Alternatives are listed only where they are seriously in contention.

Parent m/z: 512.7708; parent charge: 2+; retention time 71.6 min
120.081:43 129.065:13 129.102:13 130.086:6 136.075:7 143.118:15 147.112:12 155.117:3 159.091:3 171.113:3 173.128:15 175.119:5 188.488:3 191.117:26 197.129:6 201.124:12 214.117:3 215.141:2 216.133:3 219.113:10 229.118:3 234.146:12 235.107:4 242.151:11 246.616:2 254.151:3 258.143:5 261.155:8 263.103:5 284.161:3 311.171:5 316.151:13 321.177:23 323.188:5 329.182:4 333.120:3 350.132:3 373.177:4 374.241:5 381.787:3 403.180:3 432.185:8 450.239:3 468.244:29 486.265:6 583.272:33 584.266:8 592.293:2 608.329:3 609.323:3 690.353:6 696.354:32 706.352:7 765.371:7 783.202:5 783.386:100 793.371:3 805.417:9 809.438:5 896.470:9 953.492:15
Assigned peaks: y7+ 783.386, imm F 120.081, y5+ 583.272, y6+ 696.354, y4+ 468.244, y3+ 321.177, int. GL-CO 143.118, int. LS-CO 173.128, y9+ 953.492, b2+ 129.065, y1-H2O+ 129.102, int. SLD 316.151, int. LS 201.124, y2+ 234.146, y1+ 147.112, b3+ 242.151, y8+ 896.470, y7-H2O+ 765.371, y1-NH3+ 130.086, b4-H2O+ 311.171, int. DF 263.103, int. GLS 258.143, int. FS 235.107, b4+ 329.182, int. GL 171.113, y2-H2O+ 216.133, int. LD 229.118, int. DFS 350.132
ID: AGLSLDFSSK
Assignment confidence: confident
Also possible: none found
Chemical formula: C45H73N11O16 | Calculated mass: 1023.5237 Da | Precursor mass error: +3.3 ppm | Bond coverage: 9 of 9 | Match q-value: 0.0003 | Source protein: Apolipoprotein B-100 (APOB, P04114) | Location: 1760-1769 | Taxon: Homo sapiens | Measured neutral mass: 1023.527 Da | Termini: one end was not made by the enzyme | Order taken from the database: none

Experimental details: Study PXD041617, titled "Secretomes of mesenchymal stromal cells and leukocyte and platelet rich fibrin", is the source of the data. The specimen is from Homo sapiens. Sample conditions: material: L-PRF conditioned medium; extract: conditioned medium, 3 kDa ultrafiltration. Digestion: trypsin. These are HCD spectra acquired on LTQ Orbitrap Elite.